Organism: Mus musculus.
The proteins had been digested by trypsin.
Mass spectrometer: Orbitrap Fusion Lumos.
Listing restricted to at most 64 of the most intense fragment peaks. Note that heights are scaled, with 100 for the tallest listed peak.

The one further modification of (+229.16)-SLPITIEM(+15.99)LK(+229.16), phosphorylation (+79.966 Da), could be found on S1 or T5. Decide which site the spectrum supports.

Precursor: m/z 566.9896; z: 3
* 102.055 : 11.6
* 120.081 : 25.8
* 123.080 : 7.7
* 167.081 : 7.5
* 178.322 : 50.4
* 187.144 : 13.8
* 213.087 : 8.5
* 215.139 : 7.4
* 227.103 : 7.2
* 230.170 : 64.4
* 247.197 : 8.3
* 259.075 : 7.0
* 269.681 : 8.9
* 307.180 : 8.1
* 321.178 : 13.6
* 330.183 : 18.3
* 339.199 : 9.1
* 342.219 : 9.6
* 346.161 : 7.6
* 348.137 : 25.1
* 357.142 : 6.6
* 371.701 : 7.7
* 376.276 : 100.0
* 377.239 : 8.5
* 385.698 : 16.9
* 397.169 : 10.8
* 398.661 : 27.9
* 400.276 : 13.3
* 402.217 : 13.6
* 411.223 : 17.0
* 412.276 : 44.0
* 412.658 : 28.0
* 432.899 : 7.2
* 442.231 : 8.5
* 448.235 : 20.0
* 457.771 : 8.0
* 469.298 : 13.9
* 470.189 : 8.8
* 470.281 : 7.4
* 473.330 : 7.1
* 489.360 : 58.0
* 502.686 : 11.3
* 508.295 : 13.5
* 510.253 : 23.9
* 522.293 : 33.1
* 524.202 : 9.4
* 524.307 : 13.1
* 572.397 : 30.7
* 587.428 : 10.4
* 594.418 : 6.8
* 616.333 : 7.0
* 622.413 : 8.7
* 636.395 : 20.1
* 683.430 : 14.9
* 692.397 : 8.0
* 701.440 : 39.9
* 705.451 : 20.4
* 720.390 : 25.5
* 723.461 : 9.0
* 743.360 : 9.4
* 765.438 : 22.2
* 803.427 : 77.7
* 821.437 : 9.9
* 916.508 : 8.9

Take b1+ at 397.169, b2+ at 510.253 and b4+ at 720.390: this evidence fits S1 and not T5. The modification sits at S1, so the peptide is (+229.16)-S(+79.97)LPITIEM(+15.99)LK(+229.16).

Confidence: very strong
Peak labels: y1+ 376.28; b5-H2O+ 803.43; tag ion 230.17; y2+ 489.36; b2-H3PO4+ 412.28; y4-CH4SO+ 701.44; y3-CH4SO+ 572.40; b4+ 720.39; b2+ 510.25; y4+ 765.44; y3+ 636.40; Imm-E 102.06; b1+ 397.17; b5+ 821.44; b5-H3PO4+ 723.46; b6-H2O+ 916.51; b4-H3PO4+ 622.41; a4+ 692.40